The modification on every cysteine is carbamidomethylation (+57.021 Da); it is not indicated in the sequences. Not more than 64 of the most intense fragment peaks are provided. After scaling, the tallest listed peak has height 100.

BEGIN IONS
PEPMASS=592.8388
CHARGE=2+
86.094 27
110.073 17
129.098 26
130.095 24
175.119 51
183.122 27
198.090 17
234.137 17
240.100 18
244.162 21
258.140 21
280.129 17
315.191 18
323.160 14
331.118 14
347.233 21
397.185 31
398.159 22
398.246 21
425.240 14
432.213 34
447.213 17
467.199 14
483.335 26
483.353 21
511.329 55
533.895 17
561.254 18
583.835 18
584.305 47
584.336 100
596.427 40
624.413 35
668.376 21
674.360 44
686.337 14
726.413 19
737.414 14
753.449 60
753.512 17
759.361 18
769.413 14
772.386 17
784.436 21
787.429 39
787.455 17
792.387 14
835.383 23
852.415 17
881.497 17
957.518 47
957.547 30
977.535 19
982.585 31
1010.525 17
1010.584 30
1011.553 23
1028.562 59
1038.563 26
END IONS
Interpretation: RAAVLLEQER, confident
Modifications: none | Theoretical neutral mass: 1183.6673 Da | Bond coverage: 8 of 9 | Precursor neutral mass: 1183.663 Da | Residues the ladder does not order: A3-V4
Fragment matches: precursor-NH3^2 (584.336), b7 (753.449), y9 (1028.562), b5 (511.329), y1 (175.119), y5 (674.360), y6 (787.429), b6 (624.413), y3 (432.213), y8 (957.547), imm L/I (86.094), a5 (483.335), y9-NH3 (1011.553), b4 (398.246), y4 (561.254), precursor-H2O^2 (583.835), b8 (881.497), y6-H2O (769.413)

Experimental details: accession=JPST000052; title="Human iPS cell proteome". The sample derives from Homo sapiens. Sample details: strain: 201B7 (induced pluripotent stem cell line); material: cells. The protease here was trypsin. Source instrument: TripleTOF 5600.